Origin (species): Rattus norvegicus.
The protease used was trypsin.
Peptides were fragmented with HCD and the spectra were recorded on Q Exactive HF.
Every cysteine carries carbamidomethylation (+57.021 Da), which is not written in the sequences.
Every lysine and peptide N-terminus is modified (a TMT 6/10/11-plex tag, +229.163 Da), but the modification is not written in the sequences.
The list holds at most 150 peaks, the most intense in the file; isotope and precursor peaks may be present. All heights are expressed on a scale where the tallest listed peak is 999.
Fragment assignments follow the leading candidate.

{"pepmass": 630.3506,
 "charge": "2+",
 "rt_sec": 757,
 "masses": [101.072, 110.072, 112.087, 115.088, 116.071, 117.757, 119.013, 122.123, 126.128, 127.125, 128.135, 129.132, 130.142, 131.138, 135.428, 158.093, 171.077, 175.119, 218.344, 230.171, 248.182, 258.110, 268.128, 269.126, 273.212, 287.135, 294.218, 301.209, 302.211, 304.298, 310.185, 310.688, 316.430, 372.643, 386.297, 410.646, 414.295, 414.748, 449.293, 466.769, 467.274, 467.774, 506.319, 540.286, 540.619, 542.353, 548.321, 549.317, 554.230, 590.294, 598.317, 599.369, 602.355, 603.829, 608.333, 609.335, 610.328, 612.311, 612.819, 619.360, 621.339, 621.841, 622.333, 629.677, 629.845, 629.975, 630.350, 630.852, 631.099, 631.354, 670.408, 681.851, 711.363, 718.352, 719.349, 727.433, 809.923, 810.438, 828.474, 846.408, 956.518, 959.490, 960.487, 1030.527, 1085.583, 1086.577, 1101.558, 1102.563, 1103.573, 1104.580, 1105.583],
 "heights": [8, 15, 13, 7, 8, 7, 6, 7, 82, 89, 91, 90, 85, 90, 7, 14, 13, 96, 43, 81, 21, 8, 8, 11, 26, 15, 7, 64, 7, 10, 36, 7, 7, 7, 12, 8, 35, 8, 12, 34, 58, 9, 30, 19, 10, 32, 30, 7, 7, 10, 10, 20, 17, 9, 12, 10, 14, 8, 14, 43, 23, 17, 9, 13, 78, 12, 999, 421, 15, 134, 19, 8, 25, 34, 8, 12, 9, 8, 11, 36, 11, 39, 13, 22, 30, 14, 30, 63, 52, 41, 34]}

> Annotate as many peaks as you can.
y1 175.119
y5 590.294
y7 718.352
y8 846.408
y9 959.490
b1 301.209
b2 414.295
b3 542.353
b4 599.369
b5 670.408
b6 727.433
b7 828.474
b9 1085.583
y1-NH3 158.093
y2-NH3 287.135
a1 273.212
a2 386.297
precursor-H2O++ 621.339
precursor++ 630.350
imm. Q 101.072
imm. R-NH3 112.087
cleaved tag 230.171
reporter ion 126.128
reporter ion 127.125
reporter ion 128.135
reporter ion 129.132
reporter ion 130.142
reporter ion 131.138
b1 iso1 302.211
precursor-H2O++ iso1 621.841
precursor++ iso1 630.852
precursor++ iso2 631.354
y7 iso1 719.349
y9 iso1 960.487
b9 iso1 1086.577

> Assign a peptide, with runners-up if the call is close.
AIQGAGTQER
Match probability: 99%
Close rivals: nothing close